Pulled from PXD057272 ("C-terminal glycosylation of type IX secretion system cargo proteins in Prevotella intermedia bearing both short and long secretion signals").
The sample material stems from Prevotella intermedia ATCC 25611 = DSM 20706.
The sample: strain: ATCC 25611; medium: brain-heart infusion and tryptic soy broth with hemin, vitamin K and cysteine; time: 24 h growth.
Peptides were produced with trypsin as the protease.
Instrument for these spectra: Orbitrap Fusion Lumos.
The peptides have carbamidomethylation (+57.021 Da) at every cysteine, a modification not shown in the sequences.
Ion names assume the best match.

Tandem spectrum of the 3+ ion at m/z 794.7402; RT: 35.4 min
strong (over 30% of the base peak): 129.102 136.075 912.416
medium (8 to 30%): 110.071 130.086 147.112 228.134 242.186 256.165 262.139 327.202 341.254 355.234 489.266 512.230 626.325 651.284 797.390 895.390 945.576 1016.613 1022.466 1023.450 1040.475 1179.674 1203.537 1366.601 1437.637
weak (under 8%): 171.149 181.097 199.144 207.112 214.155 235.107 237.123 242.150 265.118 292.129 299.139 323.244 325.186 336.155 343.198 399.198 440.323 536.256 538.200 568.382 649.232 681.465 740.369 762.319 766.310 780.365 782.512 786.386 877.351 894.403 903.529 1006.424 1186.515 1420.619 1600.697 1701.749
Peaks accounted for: 110.07: immonium H, 129.10: y1-H2O, 130.09: y1-NH3, 136.08: immonium Y, 147.11: y1, 171.15: int VV-CO, 199.14: int VV, 207.11: int YA-CO, 214.16: int QL-CO, 228.13: int VQ, 235.11: int YA, 237.12: int TY-CO, 242.15: int QL, 242.19: b2, 262.14: y2, 265.12: int TY, 292.13: int YQ, 323.24: b3-H2O, 325.19: int QLT-H2O, 327.20: int VVQ, 336.16: int TYA, 341.25: b3, 343.20: int QLT, 399.20: y7^2, 440.32: b4, 489.27: y4, 512.23: y9-NH3^2, 568.38: b5, 626.33: y5, 681.47: b6, 740.37: y6, 780.37: y7-NH3, 782.51: b7, 797.39: y7, 894.40: y8-H2O, 895.39: y8-NH3, 912.42: y8, 945.58: b8, 1016.61: b9, 1022.47: y9-H2O, 1023.45: y9-NH3, 1040.48: y9, 1179.67: b10, 1186.52: y10-NH3, 1203.54: y10, 1366.60: y11, 1420.62: y12-NH3, 1437.64: y12, 1600.70: y13, 1701.75: y14
Top hit: IKVVQLTYAYYQN(+0.98)GNHNIDK
ID confidence: confident, 99%
Modifications: deamidation on N13
Monoisotopic mass: 2381.2016 Da
Mass error: -1.2 ppm
Matched intensity: 87%
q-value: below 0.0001
Order not shown by the fragments: I1-K2, N17-I18